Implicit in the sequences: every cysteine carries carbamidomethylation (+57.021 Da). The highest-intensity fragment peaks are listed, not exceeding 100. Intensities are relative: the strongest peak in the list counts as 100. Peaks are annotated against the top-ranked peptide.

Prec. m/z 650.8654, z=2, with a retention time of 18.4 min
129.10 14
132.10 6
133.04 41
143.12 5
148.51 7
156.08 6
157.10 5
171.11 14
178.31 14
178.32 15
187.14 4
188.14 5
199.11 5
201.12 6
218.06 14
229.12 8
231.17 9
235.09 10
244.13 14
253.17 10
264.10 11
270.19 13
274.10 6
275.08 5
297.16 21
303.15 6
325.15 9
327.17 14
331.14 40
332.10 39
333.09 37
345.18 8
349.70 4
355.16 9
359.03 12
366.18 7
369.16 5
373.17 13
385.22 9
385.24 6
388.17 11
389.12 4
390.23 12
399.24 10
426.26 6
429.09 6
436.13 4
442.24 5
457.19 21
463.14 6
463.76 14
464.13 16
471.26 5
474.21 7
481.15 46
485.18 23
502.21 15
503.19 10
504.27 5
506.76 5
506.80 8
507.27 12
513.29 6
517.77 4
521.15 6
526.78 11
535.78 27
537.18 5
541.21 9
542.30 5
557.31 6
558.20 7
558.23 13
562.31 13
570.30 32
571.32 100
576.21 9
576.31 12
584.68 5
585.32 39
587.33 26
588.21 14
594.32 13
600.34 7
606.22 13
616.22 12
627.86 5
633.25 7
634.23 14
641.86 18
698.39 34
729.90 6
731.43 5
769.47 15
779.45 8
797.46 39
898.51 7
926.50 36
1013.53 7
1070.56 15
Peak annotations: 132.10: y1 +L, 231.17: y2 +V, 504.27: y5 +ESG, 731.43: y7 +KV, 594.32: y11^2+, 270.19: b2 +LR, 385.22: b3 +D, 442.24: b4 +G, 570.30: b5 +Q, 698.39: b6 +K, 349.70: b6^2+, 797.46: b7 +V, 399.24: b7^2+, 926.50: b8 +E, 463.76: b8^2+, 1013.53: b9 +S, 507.27: b9^2+, 1070.56: b10 +G, 535.78: b10^2+, 585.32: b11^2+ +V, 253.17: b2-NH3, 779.45: b7-H2O, 390.23: b7-H2O^2+, 526.78: b10-H2O^2+, 576.31: b11-H2O^2+, 542.30: a5, 769.47: a7, 898.51: a8, 641.86: precursor-H2O^2+, 244.13: internal SGV, 274.10: internal ESG, 373.17: internal VESG
Best match: LRDGQKVESGVL
How sure: secure, 99%
PTMs: none
Formula: C55H97N17O19
Monoisotopic mass: 1299.7147 Da
Explained intensity: 34%
Cleavages seen: 11 of 11
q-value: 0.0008

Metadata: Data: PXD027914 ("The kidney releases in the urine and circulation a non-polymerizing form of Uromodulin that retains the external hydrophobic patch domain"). The sample comes from Homo sapiens. Conditions of this sample: method: Orbitrap Fusion Lumos, chymotrypsin digest, EThcD. The digest was prepared with chymotrypsin. For these spectra the fragmentation method was HCD.